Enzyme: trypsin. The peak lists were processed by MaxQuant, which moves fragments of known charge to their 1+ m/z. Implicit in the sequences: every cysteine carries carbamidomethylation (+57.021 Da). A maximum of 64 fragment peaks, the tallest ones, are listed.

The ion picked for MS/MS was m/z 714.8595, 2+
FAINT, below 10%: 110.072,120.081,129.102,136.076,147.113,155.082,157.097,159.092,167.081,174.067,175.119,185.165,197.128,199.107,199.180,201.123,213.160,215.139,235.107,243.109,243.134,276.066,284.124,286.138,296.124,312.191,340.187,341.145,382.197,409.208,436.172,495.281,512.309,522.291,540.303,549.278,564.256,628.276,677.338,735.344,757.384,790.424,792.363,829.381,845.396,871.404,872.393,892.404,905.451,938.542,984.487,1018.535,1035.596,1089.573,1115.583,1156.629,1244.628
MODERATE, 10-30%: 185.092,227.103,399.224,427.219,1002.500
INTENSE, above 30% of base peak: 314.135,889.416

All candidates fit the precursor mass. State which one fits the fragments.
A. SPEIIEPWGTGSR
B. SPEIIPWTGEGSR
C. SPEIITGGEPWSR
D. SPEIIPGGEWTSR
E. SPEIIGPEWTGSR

Best fit: D

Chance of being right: 99%
Peak annotations:
m/z 889.416: y8
m/z 314.135: b3
m/z 427.219: b4
m/z 1002.500: y9
m/z 399.224: a4
m/z 185.092: b2
m/z 227.103: int PE
m/z 157.097: a2
m/z 340.187: int PEI
m/z 296.124: b3-H2O
m/z 175.119: y1
m/z 1115.583: y10
m/z 549.278: y4
m/z 792.363: y7
m/z 409.208: b4-H2O
m/z 872.393: y8-NH3
m/z 1244.628: y11
m/z 512.309: a5
m/z 341.145: int PGGE
m/z 215.139: int EI-CO
m/z 243.134: int EI
m/z 159.092: Imm-W
m/z 540.303: b5
m/z 199.107: int PE-CO
m/z 871.404: y8-H2O
m/z 286.138: a3
m/z 735.344: y6
m/z 628.276: int PGGEWT
m/z 984.487: y9-H2O
m/z 167.081: b2-H2O
m/z 155.082: int PG
m/z 522.291: b5-H2O